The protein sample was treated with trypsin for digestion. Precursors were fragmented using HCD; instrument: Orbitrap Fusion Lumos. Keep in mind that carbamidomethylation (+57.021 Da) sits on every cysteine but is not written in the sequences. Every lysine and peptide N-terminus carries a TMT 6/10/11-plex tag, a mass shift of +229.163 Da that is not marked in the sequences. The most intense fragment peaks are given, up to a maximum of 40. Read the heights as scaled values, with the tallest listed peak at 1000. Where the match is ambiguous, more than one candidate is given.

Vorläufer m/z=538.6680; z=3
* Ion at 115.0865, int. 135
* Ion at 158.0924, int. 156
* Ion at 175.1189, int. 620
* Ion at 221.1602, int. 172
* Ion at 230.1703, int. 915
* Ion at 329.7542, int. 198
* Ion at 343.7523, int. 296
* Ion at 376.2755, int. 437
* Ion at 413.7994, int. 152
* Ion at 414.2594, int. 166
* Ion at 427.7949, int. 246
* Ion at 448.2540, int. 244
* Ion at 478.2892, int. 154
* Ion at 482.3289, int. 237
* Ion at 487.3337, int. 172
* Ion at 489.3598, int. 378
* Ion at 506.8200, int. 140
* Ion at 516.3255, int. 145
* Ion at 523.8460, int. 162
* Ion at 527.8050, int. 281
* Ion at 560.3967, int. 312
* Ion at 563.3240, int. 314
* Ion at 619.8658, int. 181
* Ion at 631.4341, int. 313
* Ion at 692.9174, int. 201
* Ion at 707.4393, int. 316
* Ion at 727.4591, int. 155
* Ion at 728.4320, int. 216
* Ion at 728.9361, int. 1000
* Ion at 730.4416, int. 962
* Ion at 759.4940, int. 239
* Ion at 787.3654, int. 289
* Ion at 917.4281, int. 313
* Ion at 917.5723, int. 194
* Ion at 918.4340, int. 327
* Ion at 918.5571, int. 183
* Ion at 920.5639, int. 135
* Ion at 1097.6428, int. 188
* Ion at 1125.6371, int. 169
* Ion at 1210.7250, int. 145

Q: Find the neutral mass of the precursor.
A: The value is 1612.982 Da, the product of (m/z − 1.00728) and 3.

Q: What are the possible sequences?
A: LRPQMGAAALK (0.99)

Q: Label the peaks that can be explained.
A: tag ion (230.17) | y1 (376.28) | b6-NH3²⁺ (448.25) | b2-NH3 (482.33) | y2 (489.36) | b8²⁺ (527.81) | y3 (560.40) | b9²⁺ (563.32) | b10²⁺ (619.87) | y4 (631.43) | b4-NH3 (707.44) | y6 (759.49) | a9 (1097.64) | b9 (1125.64)

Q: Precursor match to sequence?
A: Error in ppm: -1.9 (calculated m/z 538.6690).